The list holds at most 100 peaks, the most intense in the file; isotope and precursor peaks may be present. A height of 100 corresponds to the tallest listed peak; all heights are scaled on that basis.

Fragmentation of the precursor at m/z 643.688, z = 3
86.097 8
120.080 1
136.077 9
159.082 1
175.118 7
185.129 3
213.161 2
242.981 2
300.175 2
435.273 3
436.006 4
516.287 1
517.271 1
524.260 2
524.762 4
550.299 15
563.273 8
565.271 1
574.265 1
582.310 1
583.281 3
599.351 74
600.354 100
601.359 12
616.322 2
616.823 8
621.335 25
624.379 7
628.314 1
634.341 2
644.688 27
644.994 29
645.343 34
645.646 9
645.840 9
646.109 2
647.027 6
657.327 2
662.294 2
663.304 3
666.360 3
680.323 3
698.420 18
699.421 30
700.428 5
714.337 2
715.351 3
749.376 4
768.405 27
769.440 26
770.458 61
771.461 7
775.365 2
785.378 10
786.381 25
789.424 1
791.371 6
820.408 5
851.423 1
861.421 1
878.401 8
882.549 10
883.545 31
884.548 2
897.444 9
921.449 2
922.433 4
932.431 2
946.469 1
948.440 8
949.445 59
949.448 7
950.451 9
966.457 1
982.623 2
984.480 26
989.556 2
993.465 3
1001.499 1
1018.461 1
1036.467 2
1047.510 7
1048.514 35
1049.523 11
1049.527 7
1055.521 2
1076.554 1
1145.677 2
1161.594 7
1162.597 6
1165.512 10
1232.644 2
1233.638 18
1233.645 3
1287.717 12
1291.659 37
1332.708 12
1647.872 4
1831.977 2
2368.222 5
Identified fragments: 86.097 immonium L/I, 136.077 immonium Y, 175.118 y1, 300.175 y5++, 524.260 b10++, 599.351 y5, 616.322 b12++, 698.420 y6, 714.337 b7, 785.378 b8, 882.549 y8, 948.440 b9, 949.448 b9 M+1, 1047.510 b10
Leading candidate: DAEKAQAAYVLAVPVIDR, probability 0.90
Elemental formula: C86H141N23O27
Theoretical neutral mass: 1928.0367 Da
Explained intensity: 16%
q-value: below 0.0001
Protein: Small ribosomal subunit protein bS20 (rpsT, Q3K6L2)
Residues the ladder does not order: D1-A7, L11-A12, P14-D17

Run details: This sample is of Pseudomonas fluorescens origin. Cultures grown 24 h in BHI broth, pelleted; whole-cell lysates urea-denatured, cysteines alkylated with iodoacetamide, trypsin digested; nanoLC-MS/MS on TripleTOF 6600 with information-dependent acquisition, ProteinPilot search against UniProt P. fluorescens. The sample: material: cells; medium: BHI broth; time: 24 h growth; extract: whole-cell lysate, tryptic digest. The protease used was trypsin. Source instrument: TripleTOF 6600.